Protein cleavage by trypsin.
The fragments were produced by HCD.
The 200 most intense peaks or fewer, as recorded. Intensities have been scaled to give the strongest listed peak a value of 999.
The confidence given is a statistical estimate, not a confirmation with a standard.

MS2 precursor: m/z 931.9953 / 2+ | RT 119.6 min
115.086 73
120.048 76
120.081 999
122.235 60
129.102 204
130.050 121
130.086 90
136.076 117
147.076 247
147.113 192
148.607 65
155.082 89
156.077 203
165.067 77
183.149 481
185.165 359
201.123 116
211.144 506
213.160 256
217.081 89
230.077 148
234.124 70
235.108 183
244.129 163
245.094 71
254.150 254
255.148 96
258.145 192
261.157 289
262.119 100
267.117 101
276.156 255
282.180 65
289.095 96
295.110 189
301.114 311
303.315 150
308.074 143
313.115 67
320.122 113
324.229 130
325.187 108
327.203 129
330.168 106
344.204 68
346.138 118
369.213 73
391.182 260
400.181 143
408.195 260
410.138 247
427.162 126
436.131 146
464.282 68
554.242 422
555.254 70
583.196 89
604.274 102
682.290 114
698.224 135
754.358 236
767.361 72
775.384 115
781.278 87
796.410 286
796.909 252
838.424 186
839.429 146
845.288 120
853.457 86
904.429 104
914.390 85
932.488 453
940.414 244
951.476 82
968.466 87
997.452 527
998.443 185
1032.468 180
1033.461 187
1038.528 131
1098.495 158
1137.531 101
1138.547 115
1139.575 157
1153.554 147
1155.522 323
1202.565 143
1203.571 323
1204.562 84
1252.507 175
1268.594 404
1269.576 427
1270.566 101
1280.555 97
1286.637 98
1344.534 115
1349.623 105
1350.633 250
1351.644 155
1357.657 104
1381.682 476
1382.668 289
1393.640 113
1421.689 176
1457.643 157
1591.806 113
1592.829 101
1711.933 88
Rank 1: ASLPIIDDSLSYDLVNK, probability 0.99
Elemental formula: C83H135N19O29 | Share of listed intensity explained: 19% | Observed mass: 1861.976 Da
Matched peaks: 1381.682 (y(12)), 1268.594 (y(11)), 261.157 (y(2)), 796.410 (y(14) 2+), 254.150 (b(3)-H2O), 796.909 (y(14) 2+ iso1), 129.102 (y(1)-H2O), 147.113 (y(1)), 838.424 (y(7)), 244.129 (y(2)-NH3), 1153.554 (y(10)), 839.429 (y(7) iso1), 1038.528 (y(9)), 136.076 (Imm-Y), 1591.806 (y(14)), 130.086 (y(1)-NH3), 369.213 (b(4)), 464.282 (b(5)-H2O)
Probable co-eluting peptide: DFM[Oxidation]C[Carbamidomethyl]QFGDFTNFNGTGGESIYDEK, charge 3, m/z 932.38; its peaks: 276.156 (y(2)), 391.182 (y(3)), 410.138 (b(3)), 554.242 (y(4)), 698.224 (b(5)), 754.358 (y(6)), 845.288 (b(6)), 1098.495 (y(10))